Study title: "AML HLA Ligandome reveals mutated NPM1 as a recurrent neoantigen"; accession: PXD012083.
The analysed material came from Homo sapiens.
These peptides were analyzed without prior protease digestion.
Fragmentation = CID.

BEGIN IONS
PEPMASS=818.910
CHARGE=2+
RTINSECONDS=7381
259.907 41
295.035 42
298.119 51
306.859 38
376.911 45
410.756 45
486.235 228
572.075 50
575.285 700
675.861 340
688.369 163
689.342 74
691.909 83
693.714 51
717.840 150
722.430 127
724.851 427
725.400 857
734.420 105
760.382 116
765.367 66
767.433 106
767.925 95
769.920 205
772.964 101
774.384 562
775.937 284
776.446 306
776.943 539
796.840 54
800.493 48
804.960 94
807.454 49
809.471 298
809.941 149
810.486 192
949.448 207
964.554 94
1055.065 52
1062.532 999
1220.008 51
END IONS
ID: VSP[Oxidation]GPHLNMIVGANGTG, 0.35 or VSPGPHLNM[Oxidation]IVGANGTG, 0.20
The fragments leave the site open.
Labelled peaks under the best match:
ion	m/z
b10	1062.532
y7	575.285
b9	949.448
y8	688.369
y16-H2O 2+	760.382